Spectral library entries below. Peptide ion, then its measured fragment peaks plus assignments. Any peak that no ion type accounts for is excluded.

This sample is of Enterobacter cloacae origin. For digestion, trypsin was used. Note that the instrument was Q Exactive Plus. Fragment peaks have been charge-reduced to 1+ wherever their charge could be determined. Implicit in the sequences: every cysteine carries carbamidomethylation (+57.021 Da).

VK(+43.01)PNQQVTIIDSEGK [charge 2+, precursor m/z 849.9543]
    129.1026:5 "y1-H2O"
    204.1354:3 "y2"
    212.1035:7 "int(PN)"
    243.1093:1 "int(NQ)"
    254.1509:3 "b2-NH3"
    271.1769:19 "b2"
    333.1791:1 "y3"
    340.1622:6 "int(PNQ)"
    420.2101:5 "y4"
    468.2210:7 "int(PNQQ)"
    535.2360:8 "y5"
    567.2900:8 "int(PNQQV)"
    648.3203:14 "y6"
    668.3413:2 "int(PNQQVT)"
    705.8722:1 "y13-H2O^2"
    761.4066:5 "y7"
    800.4209:1 "y14^2"
    862.4545:20 "y8"
    961.5236:10 "y9"
    1072.5638:2 "y10-NH3"
    1089.5814:7 "y10"
    1199.6279:2 "y11-H2O"
    1200.6080:1 "y11-NH3"
    1217.6425:6 "y11"
    1331.6812:4 "y12"
    1410.7236:4 "y13-H2O"
    1411.7142:7 "y13-NH3"
    1428.7361:100 "y13"
    1582.8149:2 "y14-NH3"
ID confidence: 0.90

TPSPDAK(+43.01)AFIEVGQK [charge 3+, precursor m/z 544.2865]
    120.0812:100 "F immonium"
    129.1026:25 "y1-H2O"
    130.0865:7 "y1-NH3"
    147.1130:14 "y1"
    171.1129:8 "a2"
    185.0925:5 "int(PS)"
    186.0877:7 "int(GQ)"
    191.1183:9 "int(AF-CO)"
    199.1081:10 "b2"
    213.0870:5 "int(PD)"
    215.1392:6 "int(IE-CO)"
    219.1130:4 "int(AF)"
    233.1654:16 "int(FI-CO)"
    243.1337:9 "int(IE)"
    257.1620:4 "y2-H2O"
    258.1453:7 "a3"
    261.1600:5 "int(FI)"
    275.1714:5 "y2"
    284.1240:6 "int(PDA)"
    285.1562:6 "int(VGQ)"
    286.1385:5 "b3"
    315.1675:5 "y3-NH3"
    332.1932:37 "y3"
    370.6835:7 "b7^2"
    390.2034:5 "int(FIE)"
    431.2629:44 "y4"
    498.2199:7 "b5"
    542.2934:20 "y5-H2O"
    551.2473:6 "b6-H2O"
    560.3056:76 "y5"
    569.2592:15 "b6"
    673.3902:62 "y6"
    723.3324:22 "b7-NH3"
    740.3564:9 "b7"
    794.3712:24 "b8-NH3"
    811.3945:16 "b8"
    820.4580:44 "y7"
    891.4951:29 "y8"
    941.4419:11 "b9-NH3"
    958.4710:6 "b9"
ID confidence: 0.90